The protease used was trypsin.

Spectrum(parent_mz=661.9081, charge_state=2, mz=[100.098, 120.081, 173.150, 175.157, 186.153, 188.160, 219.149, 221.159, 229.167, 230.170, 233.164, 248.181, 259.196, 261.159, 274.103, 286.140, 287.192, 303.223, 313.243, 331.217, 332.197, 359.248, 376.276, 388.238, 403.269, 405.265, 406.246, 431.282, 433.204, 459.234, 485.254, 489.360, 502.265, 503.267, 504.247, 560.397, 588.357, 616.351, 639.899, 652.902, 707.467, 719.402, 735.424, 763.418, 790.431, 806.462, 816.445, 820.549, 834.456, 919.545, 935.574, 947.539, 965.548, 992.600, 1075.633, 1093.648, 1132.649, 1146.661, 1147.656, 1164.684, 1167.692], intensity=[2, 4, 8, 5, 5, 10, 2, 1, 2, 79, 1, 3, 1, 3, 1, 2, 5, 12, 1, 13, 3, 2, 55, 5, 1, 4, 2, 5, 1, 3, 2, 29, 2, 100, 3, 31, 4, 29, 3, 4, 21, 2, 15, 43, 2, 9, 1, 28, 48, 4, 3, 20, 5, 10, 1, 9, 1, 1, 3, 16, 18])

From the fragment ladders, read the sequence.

From precursor m/z 661.9081 and charge 2+, the neutral mass comes to 1321.802 Da.

y series read C-terminus first; origin at water plus a proton (19.018):
y1 376.276: +357.258 = K(+229.16)
y2 489.360: +113.084 = L/I
y3 560.397: +71.037 = A
y4 707.467: +147.070 = F
y5 820.549: +113.082 = L/I
y6 935.574: +115.025 = D
y7 992.600: +57.026 = G
Taking the last y ion from MH+ leaves 330.21 = T with the terminal +229.16

b ions: N-terminus first, starting mass one proton (1.007):
b1 331.217: +330.210 = T with the terminal +229.16
b2 388.238: +57.021 = G
b3 503.267: +115.029 = D
b4 616.351: +113.084 = L/I
b5 763.418: +147.067 = F
b6 834.456: +71.038 = A
b7 947.539: +113.083 = L/I
Subtract the last b ion from the whole peptide (MH+, less water): 357.26 = K(+229.16)

[+229.1629]-TGDLFAIK[+229.1629], calculated mass 1321.801 Da, is the peptide that was matched. The mass differences alone cannot distinguish L from I.

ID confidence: almost certain
Fragment matches: y1 376.276 | y2 489.360 | y3 560.397 | y4 707.467 | y5 820.549 | y6 935.574 | y7 992.600 | b1 331.217 | b2 388.238 | b3 503.267 | b4 616.351 | b5 763.418 | b6 834.456 | b7 947.539 | y1-NH3 359.248 | b3-H2O 485.254 | b6-H2O 816.445 | a1 303.223 | a4 588.357 | a5 735.424 | a6 806.462 | a7 919.545 | precursor-H2O^2 652.902 | LF-CO internal 233.164 | LF internal 261.159 | GDL internal 286.140 | LFA internal 332.197 | immonium F 120.081 | whole tag 230.170